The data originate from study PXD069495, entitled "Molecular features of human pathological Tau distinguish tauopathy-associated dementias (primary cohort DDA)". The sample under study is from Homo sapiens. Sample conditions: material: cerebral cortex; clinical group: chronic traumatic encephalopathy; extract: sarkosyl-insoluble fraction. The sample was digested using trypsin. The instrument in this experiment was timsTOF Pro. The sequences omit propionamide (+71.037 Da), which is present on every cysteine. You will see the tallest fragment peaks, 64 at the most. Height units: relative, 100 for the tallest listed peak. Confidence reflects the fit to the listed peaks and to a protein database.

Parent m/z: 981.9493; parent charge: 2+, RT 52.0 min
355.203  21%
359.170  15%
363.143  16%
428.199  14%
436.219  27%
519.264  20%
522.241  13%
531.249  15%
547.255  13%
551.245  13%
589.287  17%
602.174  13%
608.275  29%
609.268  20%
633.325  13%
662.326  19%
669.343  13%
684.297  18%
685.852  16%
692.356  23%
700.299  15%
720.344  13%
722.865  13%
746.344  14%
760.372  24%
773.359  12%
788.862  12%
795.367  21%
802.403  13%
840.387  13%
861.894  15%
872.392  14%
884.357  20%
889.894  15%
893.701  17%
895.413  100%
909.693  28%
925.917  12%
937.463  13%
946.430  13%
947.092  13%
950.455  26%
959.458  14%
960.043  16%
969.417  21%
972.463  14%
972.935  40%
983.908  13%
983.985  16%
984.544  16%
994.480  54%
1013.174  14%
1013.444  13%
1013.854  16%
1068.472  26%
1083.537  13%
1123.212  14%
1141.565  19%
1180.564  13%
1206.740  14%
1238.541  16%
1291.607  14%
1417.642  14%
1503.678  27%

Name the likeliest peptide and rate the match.
LACTSCTFVTSVGDAM[Oxidation]AK - 99%

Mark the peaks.
y9 895.413
y10 994.480
prec-H2O++ 972.935
y6 608.275
y14 1503.678
y4 436.219
b9 1068.472
b8 969.417
y11 1141.565
b11-H2O 1238.541
b3 359.170
y16++ 889.894
y5 551.245
b5 547.255

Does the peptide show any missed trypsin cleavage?
Missed cleavages: none.

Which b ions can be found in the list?
b3, b5, b8 and b9.

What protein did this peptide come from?
Pogo transposable element with ZNF domain (POGZ, Q7Z3K3), residues 815 to 832.

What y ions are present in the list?
y4, y5, y6, y9, y10, y11, y14 and y16.